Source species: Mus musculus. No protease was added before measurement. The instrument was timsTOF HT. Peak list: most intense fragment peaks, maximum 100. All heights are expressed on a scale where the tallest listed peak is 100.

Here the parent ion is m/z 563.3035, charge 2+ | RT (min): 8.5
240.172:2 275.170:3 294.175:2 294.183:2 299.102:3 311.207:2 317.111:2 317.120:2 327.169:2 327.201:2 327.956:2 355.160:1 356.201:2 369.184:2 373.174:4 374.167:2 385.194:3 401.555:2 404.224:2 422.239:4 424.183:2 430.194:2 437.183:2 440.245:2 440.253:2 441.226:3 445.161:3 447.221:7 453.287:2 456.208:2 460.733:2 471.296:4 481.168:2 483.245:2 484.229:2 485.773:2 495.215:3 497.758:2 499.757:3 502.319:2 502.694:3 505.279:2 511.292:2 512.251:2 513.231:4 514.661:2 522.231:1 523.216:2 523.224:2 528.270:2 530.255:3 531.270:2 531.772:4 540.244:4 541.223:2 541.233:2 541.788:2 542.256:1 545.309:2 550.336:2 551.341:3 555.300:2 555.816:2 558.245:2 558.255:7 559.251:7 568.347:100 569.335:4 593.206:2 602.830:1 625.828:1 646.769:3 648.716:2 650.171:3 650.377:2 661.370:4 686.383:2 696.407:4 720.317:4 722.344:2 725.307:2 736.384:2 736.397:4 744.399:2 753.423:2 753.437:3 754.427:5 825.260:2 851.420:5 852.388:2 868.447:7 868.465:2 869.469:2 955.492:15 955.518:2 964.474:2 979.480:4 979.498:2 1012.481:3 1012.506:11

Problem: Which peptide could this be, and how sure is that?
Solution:
#1 LGSDGQPPVQK (99%)

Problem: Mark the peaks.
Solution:
* 568.347 = y5
* 955.492 = y9
* 1012.506 = y10
* 868.447 = y8
* 558.255 = b6
* 851.420 = b9
* 696.407 = y6
* 373.174 = b4
* 979.480 = b10
* 736.397 = y7-NH3
* 540.244 = b6-H2O
* 422.239 = int QPPV
* 471.296 = y4
* 275.170 = y2
* 530.255 = a6
* 541.223 = b6-NH3
* 317.111 = int GSDG
* 753.423 = y7
* 430.194 = b5
* 497.758 = y10-H2O^2
* 294.183 = int PPV
* 355.160 = b4-H2O

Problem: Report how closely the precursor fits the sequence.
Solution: The m/z calculates to 563.2986, so the error is +8.8 ppm.